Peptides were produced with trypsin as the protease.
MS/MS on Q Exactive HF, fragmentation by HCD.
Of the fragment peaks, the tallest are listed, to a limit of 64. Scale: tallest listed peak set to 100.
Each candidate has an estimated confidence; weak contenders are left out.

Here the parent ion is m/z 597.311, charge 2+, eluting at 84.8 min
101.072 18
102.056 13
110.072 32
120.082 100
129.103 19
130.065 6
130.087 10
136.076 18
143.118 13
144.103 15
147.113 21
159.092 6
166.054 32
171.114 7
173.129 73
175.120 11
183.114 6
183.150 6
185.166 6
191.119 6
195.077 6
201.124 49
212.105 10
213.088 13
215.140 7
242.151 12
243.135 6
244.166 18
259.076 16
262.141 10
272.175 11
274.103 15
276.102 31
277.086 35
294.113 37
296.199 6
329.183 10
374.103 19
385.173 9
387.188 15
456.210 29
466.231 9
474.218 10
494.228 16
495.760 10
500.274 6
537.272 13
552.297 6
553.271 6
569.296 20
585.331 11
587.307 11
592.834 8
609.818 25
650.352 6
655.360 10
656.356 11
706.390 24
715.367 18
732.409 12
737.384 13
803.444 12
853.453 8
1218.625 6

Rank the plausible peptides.
SLSDALISLQM(ox) [99%]

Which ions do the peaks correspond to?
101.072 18 Imm-Q
102.056 13 y1-CH4SO
110.072 32 unknown
120.082 100 unknown
129.103 19 unknown
130.065 6 unknown
130.087 10 unknown
136.076 18 unknown
143.118 13 unknown
144.103 15 unknown
147.113 21 unknown
159.092 6 unknown
166.054 32 y1
171.114 7 unknown
173.129 73 a2
175.120 11 unknown
183.114 6 b2-H2O
183.150 6 unknown
185.166 6 unknown
191.119 6 unknown
195.077 6 unknown
201.124 49 b2
212.105 10 unknown
213.088 13 unknown
215.140 7 unknown
242.151 12 unknown
243.135 6 unknown
244.166 18 unknown
259.076 16 unknown
262.141 10 unknown
272.175 11 unknown
274.103 15 int SDA
276.102 31 y2-H2O
277.086 35 y2-NH3
294.113 37 y2
296.199 6 unknown
329.183 10 int SLQ
374.103 19 unknown
385.173 9 b4-H2O
387.188 15 int LSDA
456.210 29 b5-H2O
466.231 9 unknown
474.218 10 b5
494.228 16 y4
495.760 10 unknown
500.274 6 unknown
537.272 13 unknown
552.297 6 unknown
553.271 6 unknown
569.296 20 b6-H2O
585.331 11 unknown
587.307 11 b6
592.834 8 unknown
609.818 25 unknown
650.352 6 unknown
655.360 10 unknown
656.356 11 unknown
706.390 24 unknown
715.367 18 unknown
732.409 12 unknown
737.384 13 unknown
803.444 12 unknown
853.453 8 unknown
1218.625 6 unknown